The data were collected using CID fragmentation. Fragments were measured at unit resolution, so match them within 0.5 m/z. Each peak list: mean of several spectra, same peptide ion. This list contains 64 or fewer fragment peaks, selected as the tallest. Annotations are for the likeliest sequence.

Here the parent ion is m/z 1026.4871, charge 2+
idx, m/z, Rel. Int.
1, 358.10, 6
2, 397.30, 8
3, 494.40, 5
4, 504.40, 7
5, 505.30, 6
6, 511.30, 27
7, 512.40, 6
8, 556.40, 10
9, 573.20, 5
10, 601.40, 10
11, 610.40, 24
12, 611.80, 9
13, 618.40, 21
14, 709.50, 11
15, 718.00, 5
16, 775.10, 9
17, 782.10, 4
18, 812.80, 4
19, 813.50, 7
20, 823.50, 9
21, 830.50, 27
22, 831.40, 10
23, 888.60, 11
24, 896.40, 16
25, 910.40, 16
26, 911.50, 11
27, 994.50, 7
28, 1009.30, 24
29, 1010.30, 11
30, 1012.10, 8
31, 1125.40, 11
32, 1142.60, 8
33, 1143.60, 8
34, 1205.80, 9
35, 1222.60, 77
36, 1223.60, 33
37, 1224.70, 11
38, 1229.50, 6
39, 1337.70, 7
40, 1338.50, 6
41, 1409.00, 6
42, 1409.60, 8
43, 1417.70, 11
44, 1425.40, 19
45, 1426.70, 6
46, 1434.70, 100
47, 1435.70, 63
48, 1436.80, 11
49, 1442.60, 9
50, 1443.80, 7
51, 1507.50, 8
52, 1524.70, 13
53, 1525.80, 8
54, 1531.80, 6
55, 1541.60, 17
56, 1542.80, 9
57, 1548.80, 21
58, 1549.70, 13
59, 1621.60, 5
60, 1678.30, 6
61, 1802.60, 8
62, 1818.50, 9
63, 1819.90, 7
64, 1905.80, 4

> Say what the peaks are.
y3 +YSK 397.30, y4 +N 511.30, y5 +V 610.40, y6 +V 709.50, y7 +N 823.50, y11 1222.60, y11++ 611.80, y12 +D 1337.70, y13 +P 1434.70, y13++ 718.00, y14 +N 1548.80, y14++ 775.10, y16++ +NE 896.40, b4 504.40, b5 +N 618.40, b7 +PD 830.50, b10 +PTN 1142.60, b11 +S 1229.50, b13 +NV 1442.60, b14 +V 1541.60, b17 +NYS 1905.80, y4-NH3 494.40, y13-NH3 1417.70, y14-NH3 1531.80, b3-NH3 358.10, b5-NH3 601.40, b7-NH3 813.50, b14-NH3 1524.70, b8-NH3 or y8 910.40, y10 or b10-NH3 1125.40, y4 iso1 512.40, b7 iso1 831.40, y11 iso1 1223.60, y12 iso1 1338.50, y13 iso1 1435.70, b14-NH3 iso1 1525.80, y14 iso1 1549.70

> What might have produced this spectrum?
FLNENPDPTNSNVVNYSK [99%]

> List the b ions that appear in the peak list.
b4, b5, b7, b10, b11, b13, b14 and b17.

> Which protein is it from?
Pre-mRNA-splicing factor spp42 (spp42, O14187), residues 1136 to 1153.